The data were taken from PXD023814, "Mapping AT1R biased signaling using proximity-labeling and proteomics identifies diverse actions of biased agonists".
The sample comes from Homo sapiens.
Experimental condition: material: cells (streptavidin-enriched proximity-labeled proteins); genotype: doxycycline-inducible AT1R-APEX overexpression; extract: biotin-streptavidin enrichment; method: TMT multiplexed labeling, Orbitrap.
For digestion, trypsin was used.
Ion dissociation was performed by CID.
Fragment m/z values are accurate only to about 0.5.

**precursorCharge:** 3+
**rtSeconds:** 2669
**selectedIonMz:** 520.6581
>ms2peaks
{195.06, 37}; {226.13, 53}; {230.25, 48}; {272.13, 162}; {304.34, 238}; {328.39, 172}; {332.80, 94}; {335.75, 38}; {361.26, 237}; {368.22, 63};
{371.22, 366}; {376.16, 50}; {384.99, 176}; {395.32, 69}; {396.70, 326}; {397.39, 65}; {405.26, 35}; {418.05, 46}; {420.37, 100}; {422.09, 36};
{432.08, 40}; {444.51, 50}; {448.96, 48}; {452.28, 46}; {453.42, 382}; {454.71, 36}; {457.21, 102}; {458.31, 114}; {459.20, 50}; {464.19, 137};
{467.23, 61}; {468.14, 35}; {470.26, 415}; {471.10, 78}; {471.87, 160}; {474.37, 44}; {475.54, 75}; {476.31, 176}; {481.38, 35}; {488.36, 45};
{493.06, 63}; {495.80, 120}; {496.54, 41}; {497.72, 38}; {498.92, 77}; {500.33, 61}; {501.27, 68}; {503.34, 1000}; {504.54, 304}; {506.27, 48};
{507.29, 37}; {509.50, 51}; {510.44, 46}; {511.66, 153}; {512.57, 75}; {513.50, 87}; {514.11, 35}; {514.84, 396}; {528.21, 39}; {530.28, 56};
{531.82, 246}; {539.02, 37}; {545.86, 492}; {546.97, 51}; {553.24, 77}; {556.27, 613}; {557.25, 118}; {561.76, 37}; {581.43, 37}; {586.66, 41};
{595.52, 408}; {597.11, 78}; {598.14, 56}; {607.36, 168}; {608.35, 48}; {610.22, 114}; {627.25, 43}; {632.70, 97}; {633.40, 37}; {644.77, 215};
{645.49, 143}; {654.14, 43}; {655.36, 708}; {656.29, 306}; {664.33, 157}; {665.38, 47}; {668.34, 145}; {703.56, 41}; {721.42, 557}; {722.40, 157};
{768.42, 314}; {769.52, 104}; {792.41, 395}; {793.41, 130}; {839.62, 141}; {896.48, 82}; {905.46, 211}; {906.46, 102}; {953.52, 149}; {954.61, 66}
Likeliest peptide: [+229.1629]-INVVLAGGHVVPR (near certain)
Molecular formula: C68[13C]4H123N20[15N]O17 | Theoretical neutral mass: 1558.9510 Da | Explained intensity: 60% | Bond coverage: 10 of 12 | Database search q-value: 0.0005 | Protein: PAS domain-containing serine/threonine-protein kinase (PASK, Q96RG2) | Protein positions: 439-451 | Organism: Homo sapiens | Neutral mass: 1558.952 Da
Ions assigned: 655.36 [b4+], 556.27 [b3+], 721.42 [y7+], 545.86 [b9++], 470.26 [y4+], 595.52 [b10++], 514.84 [prec-H2O+++], 792.41 [y8+], 453.42 [y9++], 371.22 [y3+], 396.70 [y8++], 768.42 [b5+], 656.29 [b4+ isotope], 304.34 [y5++], 361.26 [y7++], 644.77 [b11++], 905.46 [y9+], 607.36 [y5+], 272.13 [y2+], 722.40 [y7+ isotope], 664.33 [y6+], 953.52 [b8+], 839.62 [b6+], 793.41 [y8+ isotope], 557.25 [b3+ isotope], 769.52 [b5+ isotope], 906.46 [y9+ isotope], 457.21 [b2+], 420.37 [b6++], 332.80 [y6++], 896.48 [b7+], 471.10 [y4+ isotope], 954.61 [b8+ isotope], 608.35 [y5+ isotope], 665.38 [y6+ isotope], 452.28 [y4-H2O+]